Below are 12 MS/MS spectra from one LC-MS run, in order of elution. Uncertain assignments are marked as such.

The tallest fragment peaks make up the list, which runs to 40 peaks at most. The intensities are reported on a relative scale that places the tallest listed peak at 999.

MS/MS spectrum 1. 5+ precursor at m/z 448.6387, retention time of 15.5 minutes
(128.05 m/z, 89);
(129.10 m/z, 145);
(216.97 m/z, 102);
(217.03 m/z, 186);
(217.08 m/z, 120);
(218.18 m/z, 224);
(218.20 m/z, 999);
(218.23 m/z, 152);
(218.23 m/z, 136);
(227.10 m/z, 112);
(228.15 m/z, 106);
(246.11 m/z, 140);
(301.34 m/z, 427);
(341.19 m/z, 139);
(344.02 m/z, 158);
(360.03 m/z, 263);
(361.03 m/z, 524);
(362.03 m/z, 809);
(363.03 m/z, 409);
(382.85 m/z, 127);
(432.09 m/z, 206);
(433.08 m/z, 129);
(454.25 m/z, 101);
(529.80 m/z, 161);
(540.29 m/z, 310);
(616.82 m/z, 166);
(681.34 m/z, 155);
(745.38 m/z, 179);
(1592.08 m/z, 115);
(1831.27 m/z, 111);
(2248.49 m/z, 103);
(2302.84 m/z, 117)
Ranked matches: {"ARPSQLPEQSSSAQQNARRK": "90%"}
Observed mass: 2238.157 Da
Annotated peaks: 129.10 y_1-H2O, 228.15 b_2, 454.25 y_12³⁺, 529.80 y_9²⁺, 540.29 b_5, 616.82 y_11²⁺, 745.38 y_13²⁺

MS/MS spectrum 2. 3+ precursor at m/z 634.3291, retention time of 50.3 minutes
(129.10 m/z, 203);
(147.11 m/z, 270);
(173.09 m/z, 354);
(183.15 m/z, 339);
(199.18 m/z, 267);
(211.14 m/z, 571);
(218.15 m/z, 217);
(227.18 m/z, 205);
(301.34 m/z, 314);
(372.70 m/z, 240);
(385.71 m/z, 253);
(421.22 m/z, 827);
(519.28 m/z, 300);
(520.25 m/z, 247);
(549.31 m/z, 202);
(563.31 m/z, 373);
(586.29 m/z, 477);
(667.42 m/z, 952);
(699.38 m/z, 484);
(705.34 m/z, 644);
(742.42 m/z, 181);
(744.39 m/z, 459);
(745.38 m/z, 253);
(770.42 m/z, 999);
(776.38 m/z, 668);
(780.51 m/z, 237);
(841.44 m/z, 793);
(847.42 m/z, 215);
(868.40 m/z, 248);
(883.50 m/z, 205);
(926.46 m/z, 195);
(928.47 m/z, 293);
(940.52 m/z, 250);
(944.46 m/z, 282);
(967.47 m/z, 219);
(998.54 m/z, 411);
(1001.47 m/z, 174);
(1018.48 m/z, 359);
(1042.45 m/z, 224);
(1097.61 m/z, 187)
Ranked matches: {"TREAQLALGNAAADATEAK": "99%"}
Observed mass: 1899.965 Da
Annotated peaks: 129.10 y_1-H2O, 147.11 y_1, 173.09 int AT, 218.15 y_2, 385.71 b_7²⁺, 519.28 y_5, 563.31 b_11²⁺, 586.29 b_5, 699.38 b_6, 705.34 y_7, 742.42 a_7, 770.42 b_7, 776.38 y_8, 847.42 y_9, 883.50 b_8, 940.52 b_9, 1018.48 y_11

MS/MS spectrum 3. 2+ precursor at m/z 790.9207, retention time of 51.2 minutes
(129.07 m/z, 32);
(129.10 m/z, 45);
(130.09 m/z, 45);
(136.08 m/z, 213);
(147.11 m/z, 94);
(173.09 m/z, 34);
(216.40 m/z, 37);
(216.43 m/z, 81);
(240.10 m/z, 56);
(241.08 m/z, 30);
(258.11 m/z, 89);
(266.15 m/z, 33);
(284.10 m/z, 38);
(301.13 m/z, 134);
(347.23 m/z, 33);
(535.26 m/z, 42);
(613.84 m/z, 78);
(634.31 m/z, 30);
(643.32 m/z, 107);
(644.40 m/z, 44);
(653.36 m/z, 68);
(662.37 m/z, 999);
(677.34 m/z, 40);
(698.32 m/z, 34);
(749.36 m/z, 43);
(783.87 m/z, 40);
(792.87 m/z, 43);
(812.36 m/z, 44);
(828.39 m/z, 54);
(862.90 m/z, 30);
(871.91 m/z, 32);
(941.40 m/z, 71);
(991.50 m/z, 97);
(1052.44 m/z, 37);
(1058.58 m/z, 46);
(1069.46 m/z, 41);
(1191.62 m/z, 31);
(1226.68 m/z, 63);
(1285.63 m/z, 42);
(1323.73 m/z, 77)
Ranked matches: {"EQPPAGTANAPTVSIK": "90%"}
Observed mass: 1579.827 Da
Annotated peaks: 129.07 int AG, 129.10 y_1-H2O, 130.09 y_1-NH3, 147.11 y_1, 173.09 int TA, 240.10 b_2-H2O, 241.08 b_2-NH3, 258.11 b_2, 266.15 int PPA, 347.23 y_3, 613.84 y_13²⁺, 644.40 y_6, 653.36 y_14-H2O²⁺, 662.37 y_14²⁺, 1058.58 y_11, 1226.68 y_13, 1323.73 y_14

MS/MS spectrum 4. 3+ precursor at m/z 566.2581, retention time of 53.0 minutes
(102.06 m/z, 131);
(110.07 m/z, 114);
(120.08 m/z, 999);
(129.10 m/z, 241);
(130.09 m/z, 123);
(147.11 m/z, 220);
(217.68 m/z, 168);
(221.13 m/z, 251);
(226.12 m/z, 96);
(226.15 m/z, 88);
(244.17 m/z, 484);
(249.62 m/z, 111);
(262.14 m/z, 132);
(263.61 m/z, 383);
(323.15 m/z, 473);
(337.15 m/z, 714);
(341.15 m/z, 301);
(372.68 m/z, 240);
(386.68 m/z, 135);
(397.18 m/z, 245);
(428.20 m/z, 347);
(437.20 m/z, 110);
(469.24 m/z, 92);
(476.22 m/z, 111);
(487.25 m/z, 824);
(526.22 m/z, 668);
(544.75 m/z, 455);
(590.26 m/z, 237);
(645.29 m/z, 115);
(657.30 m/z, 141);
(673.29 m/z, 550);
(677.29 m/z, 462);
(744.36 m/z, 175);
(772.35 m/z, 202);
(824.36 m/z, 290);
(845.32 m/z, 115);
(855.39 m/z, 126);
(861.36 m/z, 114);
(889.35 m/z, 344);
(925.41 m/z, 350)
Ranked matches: {"RCHEFVTFSCPGADK": "99%"}
Observed mass: 1695.752 Da
Annotated peaks: 102.06 immonium E, 110.07 immonium H, 120.08 immonium F, 129.10 y_1-H2O, 130.09 y_1-NH3, 147.11 y_1, 226.12 int PGA, 262.14 y_2, 263.61 b_4²⁺, 337.15 b_5²⁺, 341.15 int PGAD, 386.68 b_6²⁺, 397.18 b_3, 428.20 b_7-H2O²⁺, 437.20 b_7²⁺, 469.24 y_5-H2O, 487.25 y_5, 526.22 b_4, 590.26 y_6, 645.29 a_5, 673.29 b_5, 677.29 y_7, 744.36 a_6, 772.35 b_6, 824.36 y_8, 855.39 b_7-H2O, 925.41 y_9

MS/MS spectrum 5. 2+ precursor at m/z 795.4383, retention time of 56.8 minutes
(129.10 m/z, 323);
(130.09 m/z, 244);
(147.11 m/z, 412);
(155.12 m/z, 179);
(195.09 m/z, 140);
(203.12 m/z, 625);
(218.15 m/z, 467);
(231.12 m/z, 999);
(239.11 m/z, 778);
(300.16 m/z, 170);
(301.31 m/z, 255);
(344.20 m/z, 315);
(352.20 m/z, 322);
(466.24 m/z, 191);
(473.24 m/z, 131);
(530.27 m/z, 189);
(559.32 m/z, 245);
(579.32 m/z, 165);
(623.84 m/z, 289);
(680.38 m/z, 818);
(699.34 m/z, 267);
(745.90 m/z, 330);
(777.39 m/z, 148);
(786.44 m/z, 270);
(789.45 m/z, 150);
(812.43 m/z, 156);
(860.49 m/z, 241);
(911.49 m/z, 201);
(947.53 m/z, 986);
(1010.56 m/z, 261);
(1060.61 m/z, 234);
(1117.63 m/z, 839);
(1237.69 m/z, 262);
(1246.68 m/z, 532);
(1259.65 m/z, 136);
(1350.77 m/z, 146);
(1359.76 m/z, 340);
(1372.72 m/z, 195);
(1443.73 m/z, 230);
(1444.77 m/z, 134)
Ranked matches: {"VMLEGISASRNTLAK": "99%"}
Observed mass: 1588.862 Da
Annotated peaks: 129.10 y_1-H2O, 130.09 y_1-NH3, 147.11 y_1, 203.12 a_2, 218.15 y_2, 231.12 b_2, 300.16 int LEG, 344.20 b_3, 473.24 b_4, 530.27 b_5, 559.32 y_11²⁺, 623.84 y_12²⁺, 680.38 y_13²⁺, 745.90 y_14²⁺, 786.44 p-H2O²⁺, 789.45 y_7, 860.49 y_8, 947.53 y_9, 1060.61 y_10, 1117.63 y_11, 1246.68 y_12, 1259.65 b_12, 1359.76 y_13, 1372.72 b_13

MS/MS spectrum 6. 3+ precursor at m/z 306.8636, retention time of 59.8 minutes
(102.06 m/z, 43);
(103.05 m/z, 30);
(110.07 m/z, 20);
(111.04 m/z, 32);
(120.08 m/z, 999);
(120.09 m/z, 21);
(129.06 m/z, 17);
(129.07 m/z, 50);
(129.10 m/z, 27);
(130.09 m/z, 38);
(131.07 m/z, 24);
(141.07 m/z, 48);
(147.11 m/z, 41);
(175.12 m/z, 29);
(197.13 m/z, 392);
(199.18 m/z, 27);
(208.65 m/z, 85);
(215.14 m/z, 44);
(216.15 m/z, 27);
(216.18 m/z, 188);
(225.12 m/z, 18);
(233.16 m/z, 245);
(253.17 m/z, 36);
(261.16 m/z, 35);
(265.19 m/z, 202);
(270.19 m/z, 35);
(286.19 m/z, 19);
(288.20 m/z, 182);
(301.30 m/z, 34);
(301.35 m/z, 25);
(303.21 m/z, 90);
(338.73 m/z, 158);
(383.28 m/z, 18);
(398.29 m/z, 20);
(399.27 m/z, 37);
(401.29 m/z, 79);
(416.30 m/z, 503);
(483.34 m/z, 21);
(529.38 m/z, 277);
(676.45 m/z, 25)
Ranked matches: {"ELFLLRK": "99%"}
Observed mass: 917.569 Da
Annotated peaks: 102.06 a_1, 120.08 immonium F, 129.10 y_1-H2O, 130.09 y_1-NH3, 147.11 y_1, 208.65 y_3²⁺, 215.14 a_2, 225.12 b_2-H2O, 233.16 int LF-CO, 261.16 int LF, 265.19 y_4²⁺, 270.19 int LR, 286.19 y_2-NH3, 303.21 y_2, 338.73 y_5²⁺, 383.28 int LLR, 398.29 y_3-H2O, 399.27 y_3-NH3, 416.30 y_3, 529.38 y_4, 676.45 y_5

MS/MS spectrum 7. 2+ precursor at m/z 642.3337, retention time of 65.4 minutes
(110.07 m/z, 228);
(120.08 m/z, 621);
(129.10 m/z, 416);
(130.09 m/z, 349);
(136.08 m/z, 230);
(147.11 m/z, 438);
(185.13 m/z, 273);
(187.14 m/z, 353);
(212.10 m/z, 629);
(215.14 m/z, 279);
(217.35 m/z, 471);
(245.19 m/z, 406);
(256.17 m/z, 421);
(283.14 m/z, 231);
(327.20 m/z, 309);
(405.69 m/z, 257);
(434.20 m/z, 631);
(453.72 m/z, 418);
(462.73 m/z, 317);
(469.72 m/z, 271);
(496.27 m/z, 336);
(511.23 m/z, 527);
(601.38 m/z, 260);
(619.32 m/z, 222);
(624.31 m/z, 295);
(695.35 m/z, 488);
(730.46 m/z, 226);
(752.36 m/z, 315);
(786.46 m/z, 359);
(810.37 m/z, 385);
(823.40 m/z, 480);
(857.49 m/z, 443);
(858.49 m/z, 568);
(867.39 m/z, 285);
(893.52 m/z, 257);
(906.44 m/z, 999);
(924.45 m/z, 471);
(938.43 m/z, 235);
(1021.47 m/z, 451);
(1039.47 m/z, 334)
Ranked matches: {"DPRSPDAAGATIL": "90%"}
Observed mass: 1282.653 Da
Annotated peaks: 245.19 y_2, 405.69 b_8²⁺, 434.20 b_9²⁺, 469.72 b_10²⁺, 511.23 b_11-H2O²⁺, 624.31 int PRSPDA, 810.37 b_8, 867.39 b_9, 938.43 b_10, 1021.47 b_11-H2O, 1039.47 b_11

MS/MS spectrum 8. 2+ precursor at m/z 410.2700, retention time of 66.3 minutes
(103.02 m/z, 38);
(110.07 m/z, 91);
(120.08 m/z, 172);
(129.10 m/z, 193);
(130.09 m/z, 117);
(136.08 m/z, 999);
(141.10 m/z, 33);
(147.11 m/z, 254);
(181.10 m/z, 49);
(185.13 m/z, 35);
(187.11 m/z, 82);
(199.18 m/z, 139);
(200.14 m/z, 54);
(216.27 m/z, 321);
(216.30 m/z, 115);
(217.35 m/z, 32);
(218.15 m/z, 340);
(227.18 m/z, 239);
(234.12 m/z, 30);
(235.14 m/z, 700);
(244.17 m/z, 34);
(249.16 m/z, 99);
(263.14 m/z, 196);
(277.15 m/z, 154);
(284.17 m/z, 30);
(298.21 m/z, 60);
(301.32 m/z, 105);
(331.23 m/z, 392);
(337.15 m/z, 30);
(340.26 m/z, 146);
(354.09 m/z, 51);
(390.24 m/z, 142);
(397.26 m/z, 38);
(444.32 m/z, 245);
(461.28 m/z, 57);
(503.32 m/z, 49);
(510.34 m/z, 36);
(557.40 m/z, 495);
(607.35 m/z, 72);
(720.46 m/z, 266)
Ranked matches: {"VYIILAK": "90%"}
Observed mass: 818.525 Da
Annotated peaks: 129.10 y_1-H2O, 130.09 y_1-NH3, 136.08 immonium Y, 147.11 y_1, 185.13 int LA, 199.18 int II-CO, 200.14 y_2-H2O, 218.15 y_2, 227.18 int II, 235.14 a_2, 249.16 int YI-CO, 263.14 b_2, 277.15 int YI, 298.21 int ILA, 331.23 y_3, 340.26 int IIL, 390.24 int YII, 444.32 y_4, 503.32 int YIIL, 557.40 y_5, 720.46 y_6

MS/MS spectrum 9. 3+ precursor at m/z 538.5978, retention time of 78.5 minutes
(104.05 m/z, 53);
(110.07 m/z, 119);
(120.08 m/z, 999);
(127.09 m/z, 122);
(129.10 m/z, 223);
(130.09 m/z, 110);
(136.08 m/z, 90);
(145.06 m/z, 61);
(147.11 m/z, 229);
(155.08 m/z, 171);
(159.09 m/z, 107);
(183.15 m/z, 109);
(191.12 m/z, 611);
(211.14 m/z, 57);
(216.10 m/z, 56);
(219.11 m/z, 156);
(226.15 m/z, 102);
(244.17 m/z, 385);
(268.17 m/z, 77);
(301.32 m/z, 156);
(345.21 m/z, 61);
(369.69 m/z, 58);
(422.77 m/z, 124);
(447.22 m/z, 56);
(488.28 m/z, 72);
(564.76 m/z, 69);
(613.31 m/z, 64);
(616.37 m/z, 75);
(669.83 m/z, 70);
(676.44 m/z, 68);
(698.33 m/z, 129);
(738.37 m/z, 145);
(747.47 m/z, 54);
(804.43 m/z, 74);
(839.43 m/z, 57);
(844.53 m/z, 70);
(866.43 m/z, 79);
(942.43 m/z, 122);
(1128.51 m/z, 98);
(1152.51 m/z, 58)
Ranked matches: {"AFGPLWCHEDITPK": "99%"}
Observed mass: 1612.772 Da
Annotated peaks: 110.07 immonium H, 120.08 immonium F, 127.09 int GP-CO, 129.10 y_1-H2O, 130.09 y_1-NH3, 147.11 y_1, 155.08 int GP, 159.09 immonium W, 183.15 int PL-CO, 191.12 a_2, 211.14 int PL, 219.11 b_2, 226.15 y_2-H2O, 244.17 y_2, 268.17 int GPL, 345.21 y_3, 564.76 y_9²⁺, 669.83 y_11²⁺, 698.33 y_12²⁺, 839.43 y_7, 942.43 y_8, 1128.51 y_9

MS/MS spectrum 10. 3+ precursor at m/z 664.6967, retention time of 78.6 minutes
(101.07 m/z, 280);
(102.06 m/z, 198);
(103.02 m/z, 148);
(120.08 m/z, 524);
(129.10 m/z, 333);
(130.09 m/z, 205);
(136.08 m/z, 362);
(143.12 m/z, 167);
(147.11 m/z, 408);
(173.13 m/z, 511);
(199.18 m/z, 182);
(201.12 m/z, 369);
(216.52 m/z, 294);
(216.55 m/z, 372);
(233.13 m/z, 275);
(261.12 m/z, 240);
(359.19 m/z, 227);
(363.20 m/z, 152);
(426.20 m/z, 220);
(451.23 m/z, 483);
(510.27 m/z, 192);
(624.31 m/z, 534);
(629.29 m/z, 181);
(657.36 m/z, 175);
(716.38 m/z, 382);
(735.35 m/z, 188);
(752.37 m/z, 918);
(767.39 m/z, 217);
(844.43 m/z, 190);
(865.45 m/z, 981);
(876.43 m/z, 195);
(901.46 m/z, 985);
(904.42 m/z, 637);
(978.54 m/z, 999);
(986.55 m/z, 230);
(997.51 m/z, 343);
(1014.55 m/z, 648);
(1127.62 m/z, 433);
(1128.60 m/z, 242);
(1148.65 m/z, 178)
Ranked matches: {"RLFNGQQGIIIQNFSTR": "99%"}
Observed mass: 1991.068 Da
Annotated peaks: 101.07 immonium Q, 120.08 immonium F, 363.20 y_3, 451.23 b_8²⁺, 510.27 y_4, 624.31 y_5, 716.38 b_6, 735.35 y_6-NH3, 752.37 y_6, 844.43 b_7, 865.45 y_7, 901.46 b_8, 978.54 y_8, 986.55 a_9, 1014.55 b_9, 1148.65 y_10

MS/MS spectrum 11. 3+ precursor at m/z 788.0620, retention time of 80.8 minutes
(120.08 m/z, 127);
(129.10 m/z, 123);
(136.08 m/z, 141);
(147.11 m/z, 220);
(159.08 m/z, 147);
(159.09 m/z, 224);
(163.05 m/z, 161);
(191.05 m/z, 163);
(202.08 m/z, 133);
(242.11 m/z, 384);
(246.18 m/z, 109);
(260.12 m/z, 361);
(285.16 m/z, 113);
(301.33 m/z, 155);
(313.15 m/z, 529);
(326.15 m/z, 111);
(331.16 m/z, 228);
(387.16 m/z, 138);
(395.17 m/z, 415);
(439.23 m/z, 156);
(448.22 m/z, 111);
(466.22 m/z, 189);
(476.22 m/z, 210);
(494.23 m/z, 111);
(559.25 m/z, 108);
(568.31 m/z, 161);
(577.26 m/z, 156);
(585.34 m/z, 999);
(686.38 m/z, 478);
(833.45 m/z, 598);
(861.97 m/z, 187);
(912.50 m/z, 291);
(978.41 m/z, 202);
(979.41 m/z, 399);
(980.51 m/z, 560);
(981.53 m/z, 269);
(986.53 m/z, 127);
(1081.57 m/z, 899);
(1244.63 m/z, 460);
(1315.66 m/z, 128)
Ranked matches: {"SCSNFTAQALNHGTETEVLLVK": "60%"}
Observed mass: 2361.164 Da
Annotated peaks: 120.08 immonium F, 129.10 y_1-H2O, 147.11 y_1, 163.05 a_2, 191.05 b_2, 246.18 y_2, 861.97 y_16²⁺, 912.50 y_17²⁺
Probable co-eluting peptide: TGTAYTFFTPNNIK [z=2] - 159.08 b_2, 260.12 b_3, 331.16 b_4, 585.34 y_5, 686.38 y_6, 833.45 y_7, 1081.57 y_9, 1244.63 y_10, 1315.66 y_11

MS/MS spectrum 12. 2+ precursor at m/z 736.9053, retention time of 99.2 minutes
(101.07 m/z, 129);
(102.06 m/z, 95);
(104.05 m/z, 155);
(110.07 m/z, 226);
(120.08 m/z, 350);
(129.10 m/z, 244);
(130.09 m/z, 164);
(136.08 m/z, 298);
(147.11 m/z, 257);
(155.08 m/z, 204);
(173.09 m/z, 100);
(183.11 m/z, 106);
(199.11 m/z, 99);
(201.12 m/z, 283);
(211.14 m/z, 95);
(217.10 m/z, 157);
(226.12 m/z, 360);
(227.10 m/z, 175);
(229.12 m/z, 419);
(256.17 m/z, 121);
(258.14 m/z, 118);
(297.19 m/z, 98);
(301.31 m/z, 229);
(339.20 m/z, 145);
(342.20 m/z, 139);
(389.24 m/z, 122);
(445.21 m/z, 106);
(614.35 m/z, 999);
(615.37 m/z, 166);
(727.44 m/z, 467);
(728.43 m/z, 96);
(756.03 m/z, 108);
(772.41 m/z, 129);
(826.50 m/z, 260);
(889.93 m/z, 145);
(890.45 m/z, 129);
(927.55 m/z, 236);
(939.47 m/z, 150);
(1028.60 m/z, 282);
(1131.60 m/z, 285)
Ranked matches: {"LDLCTTVLPQIEK": "99%"}
Observed mass: 1471.796 Da
Annotated peaks: 101.07 immonium Q, 102.06 immonium E, 129.10 y_1-H2O, 130.09 y_1-NH3, 147.11 y_1, 201.12 a_2, 211.14 int LP, 217.10 int LC, 226.12 int PQ, 229.12 b_2, 258.14 y_2-H2O, 339.20 int LPQ, 342.20 b_3, 389.24 y_3, 445.21 b_4, 614.35 y_5, 727.44 y_6, 826.50 y_7, 927.55 y_8, 1028.60 y_9, 1131.60 y_10

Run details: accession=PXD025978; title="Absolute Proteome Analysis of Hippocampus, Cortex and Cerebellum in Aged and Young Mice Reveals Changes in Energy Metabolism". Organism of origin: Mus musculus. Brain regions lysed in SDS; MED FASP digestion with LysC then trypsin without cysteine alkylation; LC-MS/MS on Q Exactive HF; MaxQuant analysis with total protein approach quantification. Proteins were proteolysed with trypsin. Instrument = Q Exactive HF; fragmentation = HCD.